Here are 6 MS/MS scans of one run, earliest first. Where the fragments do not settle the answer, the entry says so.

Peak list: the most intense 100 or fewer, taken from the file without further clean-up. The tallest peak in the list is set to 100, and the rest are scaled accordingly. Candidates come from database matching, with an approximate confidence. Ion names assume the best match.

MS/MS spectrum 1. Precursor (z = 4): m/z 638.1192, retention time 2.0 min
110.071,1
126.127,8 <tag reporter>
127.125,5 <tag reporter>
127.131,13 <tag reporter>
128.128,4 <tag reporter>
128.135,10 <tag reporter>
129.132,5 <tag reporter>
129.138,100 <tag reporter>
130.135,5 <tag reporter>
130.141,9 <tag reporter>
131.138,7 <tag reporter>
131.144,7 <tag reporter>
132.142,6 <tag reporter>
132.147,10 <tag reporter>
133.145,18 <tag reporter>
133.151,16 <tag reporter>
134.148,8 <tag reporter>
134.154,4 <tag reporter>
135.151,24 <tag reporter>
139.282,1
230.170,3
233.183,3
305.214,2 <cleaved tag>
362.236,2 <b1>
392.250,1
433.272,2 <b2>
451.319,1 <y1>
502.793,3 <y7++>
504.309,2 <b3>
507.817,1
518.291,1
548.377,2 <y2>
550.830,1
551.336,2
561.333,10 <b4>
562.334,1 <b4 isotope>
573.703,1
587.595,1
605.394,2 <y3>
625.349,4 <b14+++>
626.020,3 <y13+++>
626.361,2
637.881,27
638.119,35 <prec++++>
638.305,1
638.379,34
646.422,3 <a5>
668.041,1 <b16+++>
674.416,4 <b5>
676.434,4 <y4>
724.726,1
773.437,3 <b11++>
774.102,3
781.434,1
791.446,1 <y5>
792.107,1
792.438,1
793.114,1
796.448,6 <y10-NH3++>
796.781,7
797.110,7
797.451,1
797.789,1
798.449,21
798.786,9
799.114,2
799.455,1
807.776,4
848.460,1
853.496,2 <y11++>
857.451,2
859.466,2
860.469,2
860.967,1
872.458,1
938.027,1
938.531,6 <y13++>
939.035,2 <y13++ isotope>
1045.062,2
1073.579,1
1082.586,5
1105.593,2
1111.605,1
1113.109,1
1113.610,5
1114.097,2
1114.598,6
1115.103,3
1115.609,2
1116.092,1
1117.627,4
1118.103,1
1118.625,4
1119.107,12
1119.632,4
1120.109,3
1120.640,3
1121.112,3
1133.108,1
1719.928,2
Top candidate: [TMTpro]-GAAGLP[Oxidation]GPK[TMTpro]GDRGDAGPK[TMTpro]
Assignment confidence: 0.75
Also possible: nothing close

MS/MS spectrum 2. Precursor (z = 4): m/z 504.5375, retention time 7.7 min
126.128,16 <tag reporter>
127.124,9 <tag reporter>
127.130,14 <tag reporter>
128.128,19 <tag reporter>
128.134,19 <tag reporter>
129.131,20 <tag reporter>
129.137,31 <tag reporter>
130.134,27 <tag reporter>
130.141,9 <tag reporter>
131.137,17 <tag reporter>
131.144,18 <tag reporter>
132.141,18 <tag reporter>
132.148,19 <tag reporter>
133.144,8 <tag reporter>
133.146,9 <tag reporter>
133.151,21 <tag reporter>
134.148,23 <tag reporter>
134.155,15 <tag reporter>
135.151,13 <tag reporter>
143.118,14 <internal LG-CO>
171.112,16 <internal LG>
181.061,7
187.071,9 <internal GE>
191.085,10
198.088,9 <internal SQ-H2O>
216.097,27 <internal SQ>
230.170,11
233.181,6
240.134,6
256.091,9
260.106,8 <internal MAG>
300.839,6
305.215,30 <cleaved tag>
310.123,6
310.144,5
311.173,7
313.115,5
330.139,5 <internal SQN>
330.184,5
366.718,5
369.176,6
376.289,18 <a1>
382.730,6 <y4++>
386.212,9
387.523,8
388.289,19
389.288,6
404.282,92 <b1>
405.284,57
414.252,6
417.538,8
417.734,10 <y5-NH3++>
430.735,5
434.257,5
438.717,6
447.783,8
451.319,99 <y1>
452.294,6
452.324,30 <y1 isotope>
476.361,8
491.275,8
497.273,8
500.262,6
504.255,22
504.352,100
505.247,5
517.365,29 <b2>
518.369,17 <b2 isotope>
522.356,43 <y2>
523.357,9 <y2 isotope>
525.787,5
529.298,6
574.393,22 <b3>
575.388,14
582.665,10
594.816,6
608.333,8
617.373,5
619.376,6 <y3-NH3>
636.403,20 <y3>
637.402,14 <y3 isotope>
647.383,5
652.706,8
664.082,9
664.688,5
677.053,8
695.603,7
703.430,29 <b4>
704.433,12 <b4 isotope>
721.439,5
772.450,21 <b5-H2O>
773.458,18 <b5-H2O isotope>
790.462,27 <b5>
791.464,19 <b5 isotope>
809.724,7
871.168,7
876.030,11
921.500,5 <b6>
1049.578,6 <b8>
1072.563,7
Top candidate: [TMTpro]-VLGESMAGISQNAK[TMTpro] as its M+2 isotope
Assignment confidence: 0.99
Also possible: nothing close
Explained intensity: 65%
Bond coverage: 11 of 13
Species: Homo sapiens

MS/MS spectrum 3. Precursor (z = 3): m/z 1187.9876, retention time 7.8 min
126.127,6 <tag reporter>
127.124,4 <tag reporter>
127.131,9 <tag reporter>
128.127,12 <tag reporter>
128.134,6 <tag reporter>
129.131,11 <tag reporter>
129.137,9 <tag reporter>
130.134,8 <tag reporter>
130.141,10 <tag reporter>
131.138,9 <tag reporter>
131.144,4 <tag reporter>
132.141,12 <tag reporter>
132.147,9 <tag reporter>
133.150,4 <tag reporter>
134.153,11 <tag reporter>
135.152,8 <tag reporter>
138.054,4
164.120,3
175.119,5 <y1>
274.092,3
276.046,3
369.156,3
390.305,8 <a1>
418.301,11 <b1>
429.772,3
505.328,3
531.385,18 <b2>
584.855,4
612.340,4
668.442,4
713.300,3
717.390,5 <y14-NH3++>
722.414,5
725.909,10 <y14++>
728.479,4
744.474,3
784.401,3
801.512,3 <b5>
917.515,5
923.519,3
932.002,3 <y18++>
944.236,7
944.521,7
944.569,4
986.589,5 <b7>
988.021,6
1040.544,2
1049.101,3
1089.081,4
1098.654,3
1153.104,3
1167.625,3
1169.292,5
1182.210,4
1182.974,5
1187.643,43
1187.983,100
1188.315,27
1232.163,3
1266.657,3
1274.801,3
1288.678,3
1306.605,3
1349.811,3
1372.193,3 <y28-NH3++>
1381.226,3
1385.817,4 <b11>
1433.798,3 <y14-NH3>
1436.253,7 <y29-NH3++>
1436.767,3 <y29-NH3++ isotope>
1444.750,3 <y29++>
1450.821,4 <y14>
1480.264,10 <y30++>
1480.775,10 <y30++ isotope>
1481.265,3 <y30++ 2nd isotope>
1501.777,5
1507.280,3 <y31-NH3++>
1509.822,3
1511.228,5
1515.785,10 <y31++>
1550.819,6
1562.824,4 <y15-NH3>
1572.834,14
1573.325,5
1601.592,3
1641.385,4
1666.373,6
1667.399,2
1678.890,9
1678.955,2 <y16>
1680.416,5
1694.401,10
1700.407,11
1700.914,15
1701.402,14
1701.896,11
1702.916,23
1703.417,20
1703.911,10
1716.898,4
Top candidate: [TMTpro]-ILAAQGQLSAQGGAQPSVEAPAAPRPTATQLTR as its M+1 isotope
Assignment confidence: 0.90
Also possible: nothing close
Explained intensity: 36%
Bond coverage: 11 of 32
Species: Homo sapiens

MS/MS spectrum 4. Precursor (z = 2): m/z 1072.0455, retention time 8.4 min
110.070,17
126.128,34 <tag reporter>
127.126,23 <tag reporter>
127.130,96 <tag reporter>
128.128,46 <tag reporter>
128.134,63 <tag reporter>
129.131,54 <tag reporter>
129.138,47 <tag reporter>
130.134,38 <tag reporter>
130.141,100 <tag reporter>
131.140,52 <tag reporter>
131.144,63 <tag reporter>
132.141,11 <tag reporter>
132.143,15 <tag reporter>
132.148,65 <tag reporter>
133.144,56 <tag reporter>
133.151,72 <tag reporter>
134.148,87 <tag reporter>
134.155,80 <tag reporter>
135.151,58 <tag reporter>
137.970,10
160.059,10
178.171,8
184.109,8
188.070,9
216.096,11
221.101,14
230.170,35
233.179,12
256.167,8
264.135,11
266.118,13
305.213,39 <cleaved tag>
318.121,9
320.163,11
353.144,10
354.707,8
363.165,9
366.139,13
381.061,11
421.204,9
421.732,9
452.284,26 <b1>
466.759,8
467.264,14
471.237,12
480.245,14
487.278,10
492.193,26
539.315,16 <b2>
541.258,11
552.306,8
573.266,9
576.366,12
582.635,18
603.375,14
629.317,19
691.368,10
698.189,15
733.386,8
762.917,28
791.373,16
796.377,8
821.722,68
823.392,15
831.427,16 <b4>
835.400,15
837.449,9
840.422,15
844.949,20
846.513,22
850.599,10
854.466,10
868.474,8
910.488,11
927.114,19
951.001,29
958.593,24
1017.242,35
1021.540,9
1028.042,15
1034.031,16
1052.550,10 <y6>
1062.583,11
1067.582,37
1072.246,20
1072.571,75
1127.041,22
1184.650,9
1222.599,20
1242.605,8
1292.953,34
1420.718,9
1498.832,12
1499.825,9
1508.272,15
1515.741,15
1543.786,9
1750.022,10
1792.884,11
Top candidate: [TMTpro]-FSYEPYYSTSYK[TMTpro]
Assignment confidence: 0.30
Also possible: nothing close

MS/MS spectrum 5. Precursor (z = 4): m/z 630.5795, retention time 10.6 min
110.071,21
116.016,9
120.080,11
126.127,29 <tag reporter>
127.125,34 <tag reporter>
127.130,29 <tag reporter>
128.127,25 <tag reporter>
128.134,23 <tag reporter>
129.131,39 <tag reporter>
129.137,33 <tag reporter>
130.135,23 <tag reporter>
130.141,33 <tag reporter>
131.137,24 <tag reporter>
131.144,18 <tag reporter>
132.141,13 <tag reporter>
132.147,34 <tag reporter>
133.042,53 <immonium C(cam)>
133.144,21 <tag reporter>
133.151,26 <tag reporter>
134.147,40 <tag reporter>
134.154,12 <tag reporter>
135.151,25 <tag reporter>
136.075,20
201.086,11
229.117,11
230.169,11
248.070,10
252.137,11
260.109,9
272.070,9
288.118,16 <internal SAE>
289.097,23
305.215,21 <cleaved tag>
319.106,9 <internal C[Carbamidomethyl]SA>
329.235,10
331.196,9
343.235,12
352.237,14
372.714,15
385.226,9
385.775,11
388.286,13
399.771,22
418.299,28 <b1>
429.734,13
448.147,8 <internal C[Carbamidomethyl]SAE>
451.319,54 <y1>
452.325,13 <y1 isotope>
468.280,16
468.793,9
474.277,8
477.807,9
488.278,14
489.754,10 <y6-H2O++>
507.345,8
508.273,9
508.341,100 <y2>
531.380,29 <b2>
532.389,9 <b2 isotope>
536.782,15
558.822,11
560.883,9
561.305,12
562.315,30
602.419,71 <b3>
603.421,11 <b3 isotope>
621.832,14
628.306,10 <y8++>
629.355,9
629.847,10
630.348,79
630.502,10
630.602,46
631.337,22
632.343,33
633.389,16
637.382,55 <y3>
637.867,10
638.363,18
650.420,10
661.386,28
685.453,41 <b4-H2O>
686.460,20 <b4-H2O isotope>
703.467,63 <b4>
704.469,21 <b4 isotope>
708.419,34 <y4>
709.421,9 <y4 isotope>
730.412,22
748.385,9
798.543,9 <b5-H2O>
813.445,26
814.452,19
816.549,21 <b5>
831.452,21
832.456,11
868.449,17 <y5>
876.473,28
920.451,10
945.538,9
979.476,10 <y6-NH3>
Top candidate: [TMTpro]-LLATLC[Carbamidomethyl]SAEVC[Carbamidomethyl]QC[Carbamidomethyl]AEGK[TMTpro] as its M+1 isotope
Assignment confidence: 0.99
Also possible: nothing close
Explained intensity: 58%
Bond coverage: 11 of 16

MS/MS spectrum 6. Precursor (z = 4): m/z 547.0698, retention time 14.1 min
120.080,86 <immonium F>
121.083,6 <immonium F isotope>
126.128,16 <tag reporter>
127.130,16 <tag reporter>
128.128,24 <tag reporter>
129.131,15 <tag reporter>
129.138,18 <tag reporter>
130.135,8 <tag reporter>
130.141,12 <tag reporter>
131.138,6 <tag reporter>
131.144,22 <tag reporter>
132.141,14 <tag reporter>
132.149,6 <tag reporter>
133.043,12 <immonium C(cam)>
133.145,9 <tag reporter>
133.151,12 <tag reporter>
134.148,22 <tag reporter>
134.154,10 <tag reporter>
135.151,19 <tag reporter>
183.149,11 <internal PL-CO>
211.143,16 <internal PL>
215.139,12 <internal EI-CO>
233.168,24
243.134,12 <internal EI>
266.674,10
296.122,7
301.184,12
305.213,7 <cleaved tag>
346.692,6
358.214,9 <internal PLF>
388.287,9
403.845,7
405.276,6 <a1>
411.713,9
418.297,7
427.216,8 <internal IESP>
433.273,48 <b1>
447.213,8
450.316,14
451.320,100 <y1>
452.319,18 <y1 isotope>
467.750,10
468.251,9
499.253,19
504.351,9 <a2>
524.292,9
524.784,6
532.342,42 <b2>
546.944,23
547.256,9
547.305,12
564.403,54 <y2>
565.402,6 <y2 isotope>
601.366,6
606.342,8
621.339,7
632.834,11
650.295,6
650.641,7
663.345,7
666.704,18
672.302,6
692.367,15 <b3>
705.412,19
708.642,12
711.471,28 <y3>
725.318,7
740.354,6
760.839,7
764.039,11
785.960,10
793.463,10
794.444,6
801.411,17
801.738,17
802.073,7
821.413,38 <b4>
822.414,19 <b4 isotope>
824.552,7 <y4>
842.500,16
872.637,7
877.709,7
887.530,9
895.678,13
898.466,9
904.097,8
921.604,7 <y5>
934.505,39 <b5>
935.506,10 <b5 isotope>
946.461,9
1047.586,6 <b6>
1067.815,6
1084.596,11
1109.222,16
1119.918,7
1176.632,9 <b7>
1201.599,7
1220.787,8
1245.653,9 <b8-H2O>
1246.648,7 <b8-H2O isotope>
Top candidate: [TMTpro]-QVC[Carbamidomethyl]EIIESPLFLK[TMTpro] as its M+1 isotope
Assignment confidence: 0.99
Also possible: nothing close
Explained intensity: 62%
Bond coverage: 12 of 12
Species: Homo sapiens

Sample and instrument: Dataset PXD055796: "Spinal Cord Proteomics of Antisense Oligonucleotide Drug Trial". This one is from Homo sapiens. Recorded for this sample: run type: fraction series; material: spinal cord tissue; extract: high-pH reversed-phase peptide fraction; fraction: 06. Digestion of the proteins employed trypsin. Fragment spectra were generated by HCD and measured on Orbitrap Astral.